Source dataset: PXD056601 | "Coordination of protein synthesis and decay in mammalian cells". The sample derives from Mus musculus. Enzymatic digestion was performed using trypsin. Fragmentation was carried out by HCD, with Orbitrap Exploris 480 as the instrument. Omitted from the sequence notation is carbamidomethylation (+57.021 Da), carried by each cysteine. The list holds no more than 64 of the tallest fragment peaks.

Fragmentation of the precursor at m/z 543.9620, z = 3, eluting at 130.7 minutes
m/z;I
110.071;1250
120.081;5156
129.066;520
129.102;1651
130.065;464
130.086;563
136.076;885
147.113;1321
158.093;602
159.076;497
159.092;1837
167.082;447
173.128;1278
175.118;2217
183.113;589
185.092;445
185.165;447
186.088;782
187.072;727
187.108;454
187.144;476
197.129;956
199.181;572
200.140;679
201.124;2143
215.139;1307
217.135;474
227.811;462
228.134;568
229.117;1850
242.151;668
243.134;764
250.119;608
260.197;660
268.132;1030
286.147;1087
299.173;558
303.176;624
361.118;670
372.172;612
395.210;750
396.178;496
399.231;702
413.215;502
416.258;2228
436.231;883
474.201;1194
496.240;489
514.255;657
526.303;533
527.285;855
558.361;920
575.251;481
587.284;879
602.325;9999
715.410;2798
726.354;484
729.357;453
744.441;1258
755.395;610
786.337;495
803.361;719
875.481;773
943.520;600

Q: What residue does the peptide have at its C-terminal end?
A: K, lysine.

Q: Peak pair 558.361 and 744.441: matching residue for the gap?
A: They sit 186.080 apart, and that matches tryptophan (W) (residue mass 186.079).

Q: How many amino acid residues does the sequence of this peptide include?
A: The peptide is 14 residues long.

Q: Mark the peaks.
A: 129.102 y1-H2O+ | 130.086 y1-NH3+ | 147.113 y1+ | 159.092 W immonium | 187.144 y3++ | 201.124 a2+ | 229.117 b2+ | 260.197 y2+ | 496.240 b5-H2O+ | 514.255 b5+ | 558.361 y5+ | 744.441 y6+ | 755.395 b7+ | 875.481 y7+

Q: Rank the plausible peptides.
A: IDPSTLQMWANILK 99%
Looks chimeric with: IDMNLTDLLGELQR, charge 3, m/z 544.29; its peaks: 175.118 y1+ | 303.176 y2+ | 416.258 y3+ | 474.201 b4+ | 587.284 b5+ | 602.325 y5+ | 715.410 y6+ | 803.361 b7+ | 943.520 y8+